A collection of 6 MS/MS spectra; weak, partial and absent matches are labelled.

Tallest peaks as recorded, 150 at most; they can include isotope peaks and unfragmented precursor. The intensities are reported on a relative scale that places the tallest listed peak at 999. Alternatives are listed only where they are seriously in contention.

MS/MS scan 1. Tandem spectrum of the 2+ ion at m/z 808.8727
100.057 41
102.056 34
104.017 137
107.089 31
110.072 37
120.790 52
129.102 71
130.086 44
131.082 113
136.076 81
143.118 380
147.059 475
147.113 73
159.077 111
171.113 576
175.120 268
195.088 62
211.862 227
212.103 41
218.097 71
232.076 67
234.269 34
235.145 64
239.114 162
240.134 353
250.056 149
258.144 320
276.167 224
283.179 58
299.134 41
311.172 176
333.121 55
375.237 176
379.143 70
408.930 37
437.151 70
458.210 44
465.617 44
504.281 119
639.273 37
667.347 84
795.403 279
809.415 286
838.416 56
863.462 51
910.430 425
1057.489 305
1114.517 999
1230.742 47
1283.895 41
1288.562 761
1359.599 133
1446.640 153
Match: VASAC[+71.0371]GFDQYEVTR
Certainty: 90%
Protein's organism: Bacillus subtilis
Fragment assignments:
* 102.056 = imm. E
* 131.082 = int AS-CO
* 136.076 = imm. Y
* 143.118 = a2
* 159.077 = int AS
* 171.113 = b2
* 175.120 = y1
* 232.076 = int C[+71.0371]G
* 240.134 = b3-H2O
* 258.144 = b3
* 276.167 = y2
* 311.172 = b4-H2O
* 333.121 = int SAC[+71.0371]
* 375.237 = y3
* 379.143 = int C[+71.0371]GF
* 504.281 = y4
* 667.347 = y5
* 795.403 = y6
* 910.430 = y7
* 1057.489 = y8
* 1114.517 = y9
* 1288.562 = y10
* 1359.599 = y11
* 1446.640 = y12

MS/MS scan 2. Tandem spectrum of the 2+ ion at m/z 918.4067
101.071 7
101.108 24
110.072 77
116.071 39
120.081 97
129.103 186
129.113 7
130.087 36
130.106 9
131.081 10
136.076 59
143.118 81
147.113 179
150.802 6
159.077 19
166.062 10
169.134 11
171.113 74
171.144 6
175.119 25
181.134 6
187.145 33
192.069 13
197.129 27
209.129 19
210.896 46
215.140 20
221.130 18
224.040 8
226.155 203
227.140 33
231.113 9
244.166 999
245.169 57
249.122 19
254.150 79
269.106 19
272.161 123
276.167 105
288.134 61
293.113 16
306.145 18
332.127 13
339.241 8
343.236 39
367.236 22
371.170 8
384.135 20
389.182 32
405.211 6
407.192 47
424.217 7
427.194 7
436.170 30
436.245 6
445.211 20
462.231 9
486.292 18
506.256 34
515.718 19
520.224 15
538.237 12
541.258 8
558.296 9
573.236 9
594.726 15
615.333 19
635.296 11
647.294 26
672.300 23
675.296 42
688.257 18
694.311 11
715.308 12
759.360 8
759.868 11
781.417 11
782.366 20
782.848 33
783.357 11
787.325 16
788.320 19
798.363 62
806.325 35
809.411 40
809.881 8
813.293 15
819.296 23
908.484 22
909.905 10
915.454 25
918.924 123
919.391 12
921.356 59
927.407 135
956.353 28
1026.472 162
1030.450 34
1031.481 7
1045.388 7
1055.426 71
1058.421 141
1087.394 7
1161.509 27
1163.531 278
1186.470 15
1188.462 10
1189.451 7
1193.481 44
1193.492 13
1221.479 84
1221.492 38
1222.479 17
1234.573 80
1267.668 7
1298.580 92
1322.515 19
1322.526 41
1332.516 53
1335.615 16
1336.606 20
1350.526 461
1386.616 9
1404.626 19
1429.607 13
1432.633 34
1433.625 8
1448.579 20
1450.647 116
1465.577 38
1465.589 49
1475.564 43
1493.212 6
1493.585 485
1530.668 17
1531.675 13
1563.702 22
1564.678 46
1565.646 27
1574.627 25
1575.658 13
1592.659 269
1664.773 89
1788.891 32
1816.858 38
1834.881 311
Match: GTFTMHMDHYEE[Methyl]VPK
Certainty: 90%
Molecular formula: C81H118N20O25S2; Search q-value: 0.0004; Protein's organism: Bacillus subtilis
Fragment assignments:
* 101.108 = imm. K
* 110.072 = imm. H
* 120.081 = imm. F
* 129.103 = y1-H2O
* 130.087 = y1-NH3
* 130.106 = y1-H2O 13C
* 131.081 = a2
* 136.076 = imm. Y
* 147.113 = y1
* 159.077 = b2
* 169.134 = int VP-CO
* 197.129 = int VP
* 221.130 = int TF-CO
* 226.155 = y2-H2O
* 227.140 = y2-NH3
* 231.113 = int TF-H2O
* 244.166 = y2
* 245.169 = y2 13C
* 249.122 = int TF
* 269.106 = int MH
* 288.134 = b3-H2O
* 293.113 = int YE
* 306.145 = b3
* 343.236 = y3
* 384.135 = int HMD
* 389.182 = b4-H2O
* 407.192 = b4
* 436.170 = int YEE[Methyl]
* 486.292 = y4
* 520.224 = b5-H2O
* 538.237 = b5
* 615.333 = y5
* 647.294 = a6
* 675.296 = b6
* 715.308 = y11 2+
* 788.320 = b7-H2O
* 806.325 = b7
* 909.905 = p-NH3 2+
* 915.454 = y7
* 921.356 = b8
* 1058.421 = b9
* 1161.509 = y9
* 1193.481 = a10
* 1221.479 = b10
* 1222.479 = b10 13C
* 1298.580 = y10
* 1322.526 = a11
* 1332.516 = b11-H2O
* 1350.526 = b11
* 1429.607 = y11
* 1465.589 = a12
* 1475.564 = b12-H2O
* 1493.585 = b12
* 1530.668 = y12
* 1531.675 = y12 13C
* 1574.627 = b13-H2O
* 1592.659 = b13

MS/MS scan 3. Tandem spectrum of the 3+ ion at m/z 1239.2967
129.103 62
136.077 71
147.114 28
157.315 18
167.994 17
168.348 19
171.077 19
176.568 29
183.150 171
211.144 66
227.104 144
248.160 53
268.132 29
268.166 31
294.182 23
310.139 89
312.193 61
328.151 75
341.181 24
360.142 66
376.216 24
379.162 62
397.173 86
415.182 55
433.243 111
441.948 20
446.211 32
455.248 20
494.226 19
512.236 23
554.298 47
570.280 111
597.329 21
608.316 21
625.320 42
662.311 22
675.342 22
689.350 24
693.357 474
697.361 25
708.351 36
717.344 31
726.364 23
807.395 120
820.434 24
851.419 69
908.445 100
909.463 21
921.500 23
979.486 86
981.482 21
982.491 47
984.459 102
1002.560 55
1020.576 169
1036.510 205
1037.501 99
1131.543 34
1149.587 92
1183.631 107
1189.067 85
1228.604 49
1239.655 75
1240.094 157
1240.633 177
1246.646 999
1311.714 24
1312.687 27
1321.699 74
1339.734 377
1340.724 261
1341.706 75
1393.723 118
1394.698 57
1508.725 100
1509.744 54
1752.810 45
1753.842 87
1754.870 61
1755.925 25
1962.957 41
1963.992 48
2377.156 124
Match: KIVFSSSATVYGVPETSPITE[Methyl]DFPLGATNPYGQTK
Certainty: 60%
Close rivals: KIVFSSSATVYGVPE[Methyl]TSPITEDFPLGATNPYGQTK, probability 20%
Too few site-determining ions to place the modification firmly.
Fragment assignments for the first candidate:
* 129.103 = y1-H2O
* 136.077 = imm. Y
* 147.114 = y1
* 183.150 = int PI-CO
* 211.144 = int PI
* 227.104 = int PE
* 248.160 = y2
* 268.166 = int PLG
* 294.182 = int PIT-H2O
* 310.139 = int PET-H2O
* 312.193 = int PIT
* 328.151 = int PET
* 360.142 = int TE[Methyl]D
* 376.216 = y3
* 415.182 = int PETS
* 433.243 = y4
* 446.211 = y8-NH3 2+
* 455.248 = int PITE[Methyl]
* 512.236 = int PETSP
* 570.280 = int PITE[Methyl]D
* 625.320 = int PETSPI
* 675.342 = y6-H2O
* 693.357 = y6
* 697.361 = y13 2+
* 717.344 = int PITE[Methyl]DF
* 807.395 = y7
* 908.445 = y8
* 921.500 = b9
* 979.486 = y9
* 1002.560 = b10-H2O
* 1020.576 = b10
* 1036.510 = y10
* 1131.543 = y21-H2O 2+
* 1149.587 = y11
* 1183.631 = b11
* 1189.067 = y22 2+
* 1246.646 = y12
* 1321.699 = b13-H2O
* 1339.734 = b13
* 1393.723 = y13
* 1508.725 = y14
* 1752.810 = y16
* 1962.957 = y18
* 2377.156 = y22

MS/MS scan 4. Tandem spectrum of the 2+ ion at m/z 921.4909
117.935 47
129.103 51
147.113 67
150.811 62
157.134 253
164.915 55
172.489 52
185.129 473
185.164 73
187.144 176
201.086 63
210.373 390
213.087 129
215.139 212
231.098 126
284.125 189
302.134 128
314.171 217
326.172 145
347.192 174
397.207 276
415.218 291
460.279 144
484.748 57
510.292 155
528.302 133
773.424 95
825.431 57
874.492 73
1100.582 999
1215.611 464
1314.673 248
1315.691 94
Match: LAETLVDPETGE[Methyl]ILAEK
Certainty: 80%
Fragment assignments:
* 129.103 = y1-H2O
* 147.113 = y1
* 157.134 = a2
* 185.129 = b2
* 187.144 = int TL-CO
* 201.086 = int AE
* 213.087 = int DP
* 215.139 = int TL
* 231.098 = int ET
* 284.125 = int AET-H2O
* 302.134 = int AET
* 314.171 = b3
* 347.192 = y3
* 397.207 = b4-H2O
* 415.218 = b4
* 460.279 = y4
* 510.292 = b5-H2O
* 528.302 = b5
* 874.492 = y8
* 1100.582 = y10
* 1215.611 = y11
* 1314.673 = y12

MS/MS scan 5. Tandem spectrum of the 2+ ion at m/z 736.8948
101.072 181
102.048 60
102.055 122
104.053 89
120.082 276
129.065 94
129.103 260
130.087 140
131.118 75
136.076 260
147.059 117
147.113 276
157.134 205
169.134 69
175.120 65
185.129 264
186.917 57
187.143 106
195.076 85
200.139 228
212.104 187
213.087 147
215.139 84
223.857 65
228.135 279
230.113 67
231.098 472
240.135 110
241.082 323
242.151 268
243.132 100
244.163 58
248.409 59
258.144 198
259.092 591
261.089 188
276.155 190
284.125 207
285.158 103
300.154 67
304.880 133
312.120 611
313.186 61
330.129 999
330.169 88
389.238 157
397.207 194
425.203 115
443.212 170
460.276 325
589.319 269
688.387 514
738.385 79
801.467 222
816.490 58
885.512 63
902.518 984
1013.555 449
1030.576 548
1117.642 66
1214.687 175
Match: EEALQTIVEAIEK
Certainty: 99%
Molecular formula: C64H109N15O24; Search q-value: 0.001; Protein's organism: Bacillus subtilis; Peptide ends: one end was not made by the enzyme
Fragment assignments:
* 101.072 = imm. Q
* 102.055 = a1
* 129.103 = y1-H2O
* 130.087 = y1-NH3
* 147.113 = y1
* 157.134 = int AL-CO
* 185.129 = int AL
* 187.143 = int TI-CO
* 212.104 = int QT-H2O
* 215.139 = int TI
* 230.113 = int QT
* 231.098 = a2
* 241.082 = b2-H2O
* 242.151 = int LQ
* 243.132 = int IE
* 258.144 = y2-H2O
* 259.092 = b2
* 276.155 = y2
* 300.154 = int VEA
* 312.120 = b3-H2O
* 313.186 = int ALQ
* 330.129 = b3
* 389.238 = y3
* 425.203 = b4-H2O
* 443.212 = b4
* 460.276 = y4
* 589.319 = y5
* 688.387 = y6
* 801.467 = y7
* 902.518 = y8
* 1013.555 = y9-NH3
* 1030.576 = y9
* 1214.687 = y11

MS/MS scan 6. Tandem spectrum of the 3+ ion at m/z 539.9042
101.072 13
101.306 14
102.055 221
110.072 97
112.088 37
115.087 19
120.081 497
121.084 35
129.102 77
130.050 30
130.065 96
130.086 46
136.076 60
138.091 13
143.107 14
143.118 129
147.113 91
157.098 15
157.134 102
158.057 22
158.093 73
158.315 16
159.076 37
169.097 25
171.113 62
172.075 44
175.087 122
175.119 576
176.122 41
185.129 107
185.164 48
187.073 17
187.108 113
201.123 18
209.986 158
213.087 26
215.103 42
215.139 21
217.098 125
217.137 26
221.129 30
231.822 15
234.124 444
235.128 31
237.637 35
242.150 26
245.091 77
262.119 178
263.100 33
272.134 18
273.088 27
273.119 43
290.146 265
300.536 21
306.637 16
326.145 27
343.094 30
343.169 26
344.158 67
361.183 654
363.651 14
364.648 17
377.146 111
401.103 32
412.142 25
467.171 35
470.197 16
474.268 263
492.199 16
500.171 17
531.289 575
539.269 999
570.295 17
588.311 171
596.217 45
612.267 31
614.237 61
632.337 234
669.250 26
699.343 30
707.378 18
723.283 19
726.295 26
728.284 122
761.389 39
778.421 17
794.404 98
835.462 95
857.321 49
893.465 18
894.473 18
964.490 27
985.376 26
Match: NFDVLDEETGLADR plus an aluminium ion in place of three protons (+23.958 Da), site not determined
Certainty: 90%
Protein's organism: Bacillus subtilis
Fragment assignments:
* 102.055 = imm. E
* 112.088 = imm. R-NH3
* 120.081 = imm. F
* 121.084 = imm. F 13C
* 143.118 = int GL-CO
* 157.134 = int LA-CO
* 158.093 = y1-NH3
* 159.076 = int TG
* 171.113 = int GL
* 175.119 = y1
* 176.122 = y1 13C
* 185.129 = int LA
* 187.073 = int AD
* 234.124 = a2
* 235.128 = a2 13C
* 237.637 = y4 2+
* 242.150 = int GLA
* 245.091 = b2-NH3
* 262.119 = b2
* 272.134 = y2-H2O
* 273.119 = y2-NH3
* 290.146 = y2
* 343.169 = y3-H2O
* 344.158 = y3-NH3
* 361.183 = y3
* 401.103 = b3
* 467.171 = int D[Cation:Al]VLD
* 474.268 = y4
* 500.171 = b4
* 531.289 = y5
* 632.337 = y6
* 728.284 = b6
* 857.321 = b7

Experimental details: Sample organism: Bacillus subtilis subsp. subtilis str. 168. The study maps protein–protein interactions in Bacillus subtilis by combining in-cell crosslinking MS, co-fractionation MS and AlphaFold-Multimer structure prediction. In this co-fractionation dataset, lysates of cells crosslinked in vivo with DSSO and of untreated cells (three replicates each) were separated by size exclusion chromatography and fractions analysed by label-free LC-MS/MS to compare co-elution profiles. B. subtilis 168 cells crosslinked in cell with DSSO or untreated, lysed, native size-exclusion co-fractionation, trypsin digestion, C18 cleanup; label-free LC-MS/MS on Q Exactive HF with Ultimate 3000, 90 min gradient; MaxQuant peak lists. The peptides come from proteins digested with trypsin.